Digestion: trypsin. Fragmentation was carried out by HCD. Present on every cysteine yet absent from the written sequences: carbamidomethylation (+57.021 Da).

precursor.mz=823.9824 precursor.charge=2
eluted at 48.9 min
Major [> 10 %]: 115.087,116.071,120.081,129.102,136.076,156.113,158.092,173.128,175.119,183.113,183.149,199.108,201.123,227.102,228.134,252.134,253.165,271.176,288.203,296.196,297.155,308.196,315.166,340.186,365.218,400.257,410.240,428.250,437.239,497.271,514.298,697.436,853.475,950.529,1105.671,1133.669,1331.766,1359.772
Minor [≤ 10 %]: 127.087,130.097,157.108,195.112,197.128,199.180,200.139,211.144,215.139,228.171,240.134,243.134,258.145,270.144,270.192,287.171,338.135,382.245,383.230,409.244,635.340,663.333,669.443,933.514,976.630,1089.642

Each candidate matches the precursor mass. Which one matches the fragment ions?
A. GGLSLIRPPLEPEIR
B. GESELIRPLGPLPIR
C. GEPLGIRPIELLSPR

Selected: A, GGLSLIRPPLEPEIR.

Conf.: 0.99
Peaks accounted for: 175.119 y1, 288.203 y2, 514.298 y4, 297.155 b4-H2O, 950.529 y8, 227.102 internal EP, 315.166 b4, 437.239 internal PPLE, 158.092 y1-NH3, 271.176 y2-NH3, 1105.671 a11, 201.123 internal LS, 228.134 b3, 199.108 internal EP-CO, 1133.669 b11, 1331.766 a13, 410.240 b5-H2O, 697.436 b7, 340.186 internal PLE, 497.271 y4-NH3, 183.113 internal LS-H2O, 173.128 internal LS-CO, 308.196 internal PPL, 428.250 b5, 400.257 a5, 183.149 internal PL-CO, 1359.772 b13, 853.475 y7, 211.144 internal PL, 200.139 a3, 157.108 y1-H2O, 663.333 internal PPLEPE, 215.139 internal LE-CO, 270.192 y2-H2O, 287.171 a4, 243.134 internal LE, 240.134 internal GLS-H2O, 669.443 a7, 258.145 internal GLS, 195.112 internal PP